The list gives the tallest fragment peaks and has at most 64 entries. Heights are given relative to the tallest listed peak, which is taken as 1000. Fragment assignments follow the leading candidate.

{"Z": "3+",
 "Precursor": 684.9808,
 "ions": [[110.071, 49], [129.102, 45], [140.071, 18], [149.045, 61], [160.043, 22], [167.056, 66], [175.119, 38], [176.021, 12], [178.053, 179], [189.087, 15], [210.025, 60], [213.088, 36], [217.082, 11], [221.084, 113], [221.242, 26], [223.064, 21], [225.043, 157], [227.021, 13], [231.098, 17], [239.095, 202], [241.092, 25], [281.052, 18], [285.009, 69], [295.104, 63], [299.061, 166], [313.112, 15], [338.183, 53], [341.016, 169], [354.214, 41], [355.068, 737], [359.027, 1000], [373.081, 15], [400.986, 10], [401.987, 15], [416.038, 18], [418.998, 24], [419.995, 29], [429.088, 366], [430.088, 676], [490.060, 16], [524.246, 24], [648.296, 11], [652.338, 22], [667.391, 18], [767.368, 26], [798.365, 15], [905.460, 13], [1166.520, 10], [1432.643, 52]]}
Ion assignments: y1 +R 175.119, y2 +Y 338.183, y4 +GE 524.246, y5 +K 652.338, y6 +D 767.368, y12^2 648.296, y13 +H 1432.643, y14^2 +Y 798.365, b2 +ET 231.098, b2-18 213.088, imm(H) 110.071
What it could be:
  ETVQYHEGAEAADKGEYR: strong
Modified residues: none
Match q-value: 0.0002
Residues the ladder does not order: E1-T2, V3-Q4, E7-A12, G15-E16

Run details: Cleavage enzyme: trypsin. The mass spectrometer was Orbitrap Fusion. Processing: isotope clusters collapsed and converted to charge 1; other peaks left as measured.